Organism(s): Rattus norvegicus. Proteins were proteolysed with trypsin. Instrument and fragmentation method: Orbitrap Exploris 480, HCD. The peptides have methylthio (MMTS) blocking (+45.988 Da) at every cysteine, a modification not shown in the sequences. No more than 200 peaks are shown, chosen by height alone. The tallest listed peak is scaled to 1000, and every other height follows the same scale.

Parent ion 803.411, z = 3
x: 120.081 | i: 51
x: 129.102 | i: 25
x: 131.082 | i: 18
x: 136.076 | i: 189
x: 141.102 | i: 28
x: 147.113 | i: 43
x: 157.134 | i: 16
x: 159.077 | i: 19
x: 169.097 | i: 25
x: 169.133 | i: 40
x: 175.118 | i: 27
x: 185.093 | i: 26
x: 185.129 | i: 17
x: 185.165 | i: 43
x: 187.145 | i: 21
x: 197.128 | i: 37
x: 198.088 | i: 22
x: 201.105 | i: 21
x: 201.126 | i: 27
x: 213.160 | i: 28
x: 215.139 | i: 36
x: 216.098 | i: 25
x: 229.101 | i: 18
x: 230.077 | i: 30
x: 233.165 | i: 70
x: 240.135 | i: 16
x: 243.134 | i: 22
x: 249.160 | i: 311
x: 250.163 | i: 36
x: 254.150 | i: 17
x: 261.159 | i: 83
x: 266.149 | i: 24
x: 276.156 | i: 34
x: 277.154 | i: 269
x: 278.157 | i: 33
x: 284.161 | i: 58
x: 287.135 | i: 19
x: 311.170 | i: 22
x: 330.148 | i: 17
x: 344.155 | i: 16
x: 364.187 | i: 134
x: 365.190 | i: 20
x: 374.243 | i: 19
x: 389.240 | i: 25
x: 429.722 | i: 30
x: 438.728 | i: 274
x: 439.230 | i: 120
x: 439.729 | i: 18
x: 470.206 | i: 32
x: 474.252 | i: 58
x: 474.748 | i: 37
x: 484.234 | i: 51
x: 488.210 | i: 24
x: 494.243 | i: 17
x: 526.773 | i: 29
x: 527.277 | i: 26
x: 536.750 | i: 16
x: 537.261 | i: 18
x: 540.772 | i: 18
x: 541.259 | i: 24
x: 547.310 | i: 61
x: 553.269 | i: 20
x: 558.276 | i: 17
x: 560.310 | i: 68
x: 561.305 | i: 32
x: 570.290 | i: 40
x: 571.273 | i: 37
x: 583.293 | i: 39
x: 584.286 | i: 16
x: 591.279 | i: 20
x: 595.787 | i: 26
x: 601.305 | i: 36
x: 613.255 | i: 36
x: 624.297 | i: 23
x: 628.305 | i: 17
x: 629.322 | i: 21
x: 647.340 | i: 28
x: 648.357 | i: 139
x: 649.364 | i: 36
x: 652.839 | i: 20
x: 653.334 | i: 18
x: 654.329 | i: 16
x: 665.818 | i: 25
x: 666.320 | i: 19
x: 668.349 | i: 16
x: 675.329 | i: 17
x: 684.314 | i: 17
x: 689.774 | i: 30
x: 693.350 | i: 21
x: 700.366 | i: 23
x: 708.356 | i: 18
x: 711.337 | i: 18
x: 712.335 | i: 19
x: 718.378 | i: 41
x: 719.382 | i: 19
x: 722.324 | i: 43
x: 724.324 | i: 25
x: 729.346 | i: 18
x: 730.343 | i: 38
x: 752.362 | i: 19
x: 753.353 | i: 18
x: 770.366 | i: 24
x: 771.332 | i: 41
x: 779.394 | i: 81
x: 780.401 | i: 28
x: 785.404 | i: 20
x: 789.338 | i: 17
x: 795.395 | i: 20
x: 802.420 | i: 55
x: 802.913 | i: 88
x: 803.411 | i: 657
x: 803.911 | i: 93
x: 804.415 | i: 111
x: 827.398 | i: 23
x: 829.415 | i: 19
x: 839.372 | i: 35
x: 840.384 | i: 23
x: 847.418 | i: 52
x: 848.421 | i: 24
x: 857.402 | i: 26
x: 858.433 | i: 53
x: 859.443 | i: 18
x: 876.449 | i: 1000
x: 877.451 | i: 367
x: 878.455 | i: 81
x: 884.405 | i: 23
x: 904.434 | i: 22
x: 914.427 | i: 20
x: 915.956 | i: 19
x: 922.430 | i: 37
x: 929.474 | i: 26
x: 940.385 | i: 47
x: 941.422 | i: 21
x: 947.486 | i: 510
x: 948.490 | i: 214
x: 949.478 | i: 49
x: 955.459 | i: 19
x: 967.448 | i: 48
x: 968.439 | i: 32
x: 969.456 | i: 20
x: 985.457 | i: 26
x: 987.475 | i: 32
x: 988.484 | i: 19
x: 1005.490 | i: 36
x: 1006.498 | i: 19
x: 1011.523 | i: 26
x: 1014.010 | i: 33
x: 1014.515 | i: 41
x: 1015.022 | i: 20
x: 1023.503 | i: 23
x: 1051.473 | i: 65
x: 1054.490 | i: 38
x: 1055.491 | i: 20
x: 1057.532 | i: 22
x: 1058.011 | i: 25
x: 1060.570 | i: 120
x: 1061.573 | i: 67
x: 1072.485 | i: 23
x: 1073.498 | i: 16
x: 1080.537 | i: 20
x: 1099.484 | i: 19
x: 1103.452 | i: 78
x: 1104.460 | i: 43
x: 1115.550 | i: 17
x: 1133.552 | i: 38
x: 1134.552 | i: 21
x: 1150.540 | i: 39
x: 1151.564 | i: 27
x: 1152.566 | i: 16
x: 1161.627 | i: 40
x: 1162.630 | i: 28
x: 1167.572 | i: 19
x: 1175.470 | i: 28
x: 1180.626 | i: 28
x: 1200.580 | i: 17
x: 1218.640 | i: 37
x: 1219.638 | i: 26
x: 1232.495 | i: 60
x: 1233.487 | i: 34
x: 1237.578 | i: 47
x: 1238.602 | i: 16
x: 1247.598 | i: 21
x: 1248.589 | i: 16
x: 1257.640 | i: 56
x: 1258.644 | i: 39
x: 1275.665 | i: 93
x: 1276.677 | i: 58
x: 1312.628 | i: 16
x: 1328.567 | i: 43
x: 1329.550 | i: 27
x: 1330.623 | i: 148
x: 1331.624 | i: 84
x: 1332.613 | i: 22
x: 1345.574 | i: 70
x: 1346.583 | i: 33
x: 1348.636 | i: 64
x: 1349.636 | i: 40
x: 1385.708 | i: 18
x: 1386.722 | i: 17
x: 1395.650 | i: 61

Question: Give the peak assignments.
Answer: 129.102 y1-H2O; 131.082 internal-SA-CO; 136.076 immonium Y; 141.102 internal-AP-CO; 147.113 y1; 157.134 internal-IA-CO; 159.077 internal-SA; 169.097 internal-AP; 169.133 internal-PV-CO; 185.093 internal-SP; 185.129 internal-IA; 187.145 internal-TI-CO; 197.128 internal-PV; 198.088 internal-GGT-H2O; 201.105 internal-PM-CO; 215.139 internal-TI; 216.098 internal-GGT; 229.101 internal-PM; 243.134 internal-IE; 249.160 a2; 250.163 a2+i; 266.149 internal-SPV-H2O; 276.156 y2; 277.154 b2; 278.157 b2+i; 284.161 internal-SPV; 287.135 internal-GTQ; 330.148 internal-PMT; 344.155 internal-GTQG; 364.187 b3; 365.190 b3+i; 389.240 y3; 429.722 y8-H2O²⁺; 438.728 y8²⁺; 439.230 y8²⁺+i; 439.729 y8²⁺+2i; 474.252 y9²⁺; 541.259 internal-PVSAEG; 547.310 y5; 560.310 b5; 601.305 y12-NH3²⁺; 647.340 b6; 648.357 y6; 649.364 y6+i; 700.366 b7-H2O; 718.378 b7; 719.382 b7+i; 779.394 y7; 780.401 y7+i; 803.411 parent³⁺; 829.415 b8-H2O; 847.418 b8; 848.421 b8+i; 858.433 y8-H2O; 859.443 y8-H2O+i; 876.449 y8; 877.451 y8+i; 878.455 y8+2i; 904.434 b9; 915.956 y19-H2O²⁺; 929.474 y9-H2O; 947.486 y9; 948.490 y9+i; 987.475 b10-H2O; 988.484 b10-H2O+i; 1005.490 b10; 1006.498 b10+i; 1014.010 y21-H2O²⁺; 1014.515 y21-H2O²⁺+i; 1015.022 y21-H2O²⁺+2i; 1057.532 y22-H2O²⁺; 1058.011 y22-NH3²⁺; 1060.570 y10; 1061.573 y10+i; 1133.552 b11; 1134.552 b11+i; 1161.627 y11; 1162.630 y11+i; 1218.640 y12; 1219.638 y12+i; 1247.598 b13; 1257.640 y13-H2O; 1258.644 y13-H2O+i; 1275.665 y13; 1276.677 y13+i; 1330.623 b14-H2O; 1331.624 b14-H2O+i; 1348.636 b14; 1349.636 b14+i; 1385.708 y14-H2O; 1386.722 y14-H2O+i

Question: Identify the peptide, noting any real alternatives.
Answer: YLSPVSAEGTQGGTIAPMTGTIEK, probability 0.99

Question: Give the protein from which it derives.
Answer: Methylcrotonoyl-CoA carboxylase subunit alpha, mitochondrial (Mccc1, Q5I0C3), residues 632 to 655.

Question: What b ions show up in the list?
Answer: b2, b3, b5, b6, b7, b8, b9, b10, b11, b13 and b14.

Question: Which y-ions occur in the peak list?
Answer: y1, y2, y3, y5, y6, y7, y8, y9, y10, y11, y12 and y13.